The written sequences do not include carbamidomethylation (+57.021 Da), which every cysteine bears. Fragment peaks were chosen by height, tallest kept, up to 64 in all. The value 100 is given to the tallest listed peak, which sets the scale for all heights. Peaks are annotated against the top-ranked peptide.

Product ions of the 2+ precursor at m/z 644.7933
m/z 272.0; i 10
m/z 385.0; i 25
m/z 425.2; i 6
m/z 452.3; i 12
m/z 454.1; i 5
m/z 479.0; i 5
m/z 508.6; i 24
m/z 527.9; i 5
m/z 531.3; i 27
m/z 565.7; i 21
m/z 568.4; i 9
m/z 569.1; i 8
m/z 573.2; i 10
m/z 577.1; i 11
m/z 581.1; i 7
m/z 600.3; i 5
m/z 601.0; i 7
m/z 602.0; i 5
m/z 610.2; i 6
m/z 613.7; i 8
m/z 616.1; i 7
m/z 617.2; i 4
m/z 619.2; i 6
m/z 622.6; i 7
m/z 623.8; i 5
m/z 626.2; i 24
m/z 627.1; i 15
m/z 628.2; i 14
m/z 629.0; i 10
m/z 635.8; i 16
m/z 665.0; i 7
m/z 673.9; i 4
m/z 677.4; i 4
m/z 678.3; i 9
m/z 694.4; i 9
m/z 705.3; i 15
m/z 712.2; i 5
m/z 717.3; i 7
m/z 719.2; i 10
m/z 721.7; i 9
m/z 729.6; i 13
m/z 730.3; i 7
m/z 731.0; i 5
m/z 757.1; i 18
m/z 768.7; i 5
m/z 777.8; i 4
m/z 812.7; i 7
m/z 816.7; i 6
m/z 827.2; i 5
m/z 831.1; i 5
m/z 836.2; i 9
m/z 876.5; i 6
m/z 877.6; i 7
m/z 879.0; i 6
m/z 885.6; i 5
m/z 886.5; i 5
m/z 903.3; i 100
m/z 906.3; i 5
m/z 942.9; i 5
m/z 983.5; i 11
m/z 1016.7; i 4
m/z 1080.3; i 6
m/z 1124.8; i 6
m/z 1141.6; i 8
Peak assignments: 577.1 is y5, 705.3 is y6 +Q, 836.2 is y7 +M, 983.5 is y8 +F, 565.7 is y9 2+ +F, 712.2 is b6, 425.2 is a4, 635.8 is prec-H2O 2+
Peptide matches:
1) GTFFMQGCNVK - 90%
PTMs: only the fixed ones
Chemical formula: C56H85N15O16S2
Mass error: -1.5 ppm
Explained intensity: 14%
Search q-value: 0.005
From protein: Polysaccharide deacetylase (Amuc_1500, B2UL49)
Protein's organism: Akkermansia muciniphila
Precursor neutral mass: 1287.572 Da
Order taken from the database: G1-T2, G7-K11

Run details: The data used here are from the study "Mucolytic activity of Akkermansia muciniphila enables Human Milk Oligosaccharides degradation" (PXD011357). Source species: Akkermansia muciniphila ATCC BAA-835. Cell pellets lysed in SDS/DTT buffer by sonication; 40 µg protein run on a Bis-Tris gel, each lane cut into 3 slices, in-gel trypsin digestion; nLC-MS/MS on LTQ-Orbitrap XL, MaxQuant label-free quantification. The sample: strain: Muc T (ATCC BAA-835); material: cells; genotype: wild type; medium: basal medium with 0.5% purified mucin; time: 15 h. Protease for the digest: trypsin. The technique used to fragment the peptides was CID. Low-resolution MS/MS; allow 0.5 m/z on fragment masses.